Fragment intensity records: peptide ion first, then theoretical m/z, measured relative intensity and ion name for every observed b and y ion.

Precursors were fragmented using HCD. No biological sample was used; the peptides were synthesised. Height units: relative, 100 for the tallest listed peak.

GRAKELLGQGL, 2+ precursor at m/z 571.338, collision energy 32
132.102 / 13 y1
189.123 / 21 y2
214.130 / 6 b2
285.167 / 2 b3
317.182 / 10 y3
328.198 / 8 b6(2+)
374.203 / 10 y4
384.740 / 12 b7(2+)
413.262 / 21 b4
477.280 / 32 b9(2+)
487.287 / 7 y5
505.791 / 17 b10(2+)
542.305 / 25 b5
600.372 / 3 y6
655.389 / 42 b6
729.414 / 2 y7
768.473 / 100 b7
825.494 / 49 b8
928.546 / 2 y9
953.553 / 20 b9
1010.574 / 5 b10

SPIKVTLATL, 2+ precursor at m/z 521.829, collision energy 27
132.102 / 35 y1
185.092 / 8 b2
233.150 / 83 y2
298.176 / 6 b3
304.187 / 6 y3
370.239 / 2 b7(2+)
405.758 / 14 b8(2+)
417.271 / 2 y4
426.271 / 4 b4
456.282 / 30 b9(2+)
478.313 / 8 y9(2+)
518.318 / 1 y5
525.340 / 6 b5
626.387 / 11 b6
739.471 / 22 b7
745.482 / 9 y7
810.508 / 100 b8
858.566 / 8 y8
911.556 / 44 b9

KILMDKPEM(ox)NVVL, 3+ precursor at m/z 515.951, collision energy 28
132.102 / 79 y1
231.170 / 18 y2
242.186 / 8 b2
355.270 / 12 b3
478.268 / 2 b8(2+)
486.311 / 10 b4
551.785 / 16 b9(2+)
601.338 / 15 b5
608.807 / 98 b10(2+)
658.341 / 100 b11(2+)
707.875 / 37 b12(2+)
729.433 / 5 b6

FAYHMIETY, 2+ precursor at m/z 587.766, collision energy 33
182.081 / 100 y1
219.113 / 10 b2
283.129 / 57 y2
325.641 / 2 b5(2+)
446.705 / 2 b7(2+)
497.229 / 2 b8(2+)
519.235 / 36 b4
650.276 / 57 b5
763.360 / 30 b6
892.402 / 32 b7
956.418 / 2 y7
993.450 / 5 b8

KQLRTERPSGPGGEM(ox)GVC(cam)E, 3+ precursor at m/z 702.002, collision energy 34
148.060 / 16 y1
308.091 / 100 y2
407.159 / 1 y3
456.772 / 2 b7(2+)
577.325 / 2 b10(2+)
654.363 / 4 b12(2+)
682.873 / 9 b13(2+)
747.395 / 42 b14(2+)
756.436 / 3 b6
820.912 / 12 b15(2+)
849.423 / 49 b16(2+)
898.957 / 21 b17(2+)
912.537 / 1 b7

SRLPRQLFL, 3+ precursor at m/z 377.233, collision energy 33
132.102 / 31 y1
244.140 / 9 b2
279.170 / 5 y2
305.693 / 65 b5(2+)
357.224 / 8 b3
369.722 / 100 b6(2+)
426.264 / 51 b7(2+)
499.798 / 16 b8(2+)
610.378 / 6 b5
738.437 / 4 b6
851.521 / 5 b7

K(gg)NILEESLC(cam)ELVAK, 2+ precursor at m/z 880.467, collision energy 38
147.113 / 39 y1
218.150 / 82 y2
317.218 / 46 y3
357.188 / 59 b2
430.302 / 47 y4
470.272 / 100 b3
559.345 / 26 y5
583.356 / 22 b4
712.399 / 12 b5
719.376 / 44 y6
832.460 / 19 y7
841.441 / 13 b6
919.492 / 33 y8
928.473 / 13 b7
1041.557 / 12 b8
1048.534 / 34 y9
1177.577 / 45 y10
1201.588 / 5 b9
1290.661 / 52 y11
1330.631 / 10 b10
1403.745 / 19 y12
1517.788 / 10 y13

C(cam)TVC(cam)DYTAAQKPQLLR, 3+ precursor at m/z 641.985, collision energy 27
175.119 / 6 y1
262.086 / 24 b2
361.154 / 9 b3
477.298 / 6 y8(2+)
512.817 / 8 y9(2+)
563.341 / 12 y10(2+)
626.398 / 36 y5
644.872 / 22 y11(2+)
702.386 / 28 y12(2+)
754.493 / 9 y6
782.401 / 100 y13(2+)
831.935 / 93 y14(2+)
882.459 / 16 y15(2+)
953.589 / 6 y8
1024.626 / 3 y9

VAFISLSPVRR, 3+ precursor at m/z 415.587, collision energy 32
171.113 / 27 b2
175.119 / 32 y1
264.174 / 8 y4(2+)
307.690 / 9 y5(2+)
318.181 / 5 b3
364.232 / 10 y6(2+)
407.748 / 77 y7(2+)
464.290 / 56 y8(2+)
527.341 / 12 y4
537.825 / 100 y9(2+)
573.343 / 76 y10(2+)
614.373 / 13 y5
718.413 / 1 b7
727.457 / 4 y6
814.489 / 15 y7
927.573 / 2 y8

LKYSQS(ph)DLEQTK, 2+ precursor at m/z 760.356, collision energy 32
147.113 / 36 y1
242.186 / 100 b2
248.160 / 60 y2
376.219 / 36 y3
405.250 / 71 b3
505.262 / 33 y4
618.346 / 50 y5
703.814 / 23 y11(2+)
733.373 / 31 y6
1115.462 / 34 y9
1144.492 / 15 b9
1278.525 / 35 y10

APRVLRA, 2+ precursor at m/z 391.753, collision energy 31
169.097 / 2 b2
325.198 / 3 b3
347.230 / 4 b6(2+)
356.235 / 100 y6(2+)
359.240 / 3 y3
424.267 / 2 b4
458.309 / 9 y4
537.351 / 6 b5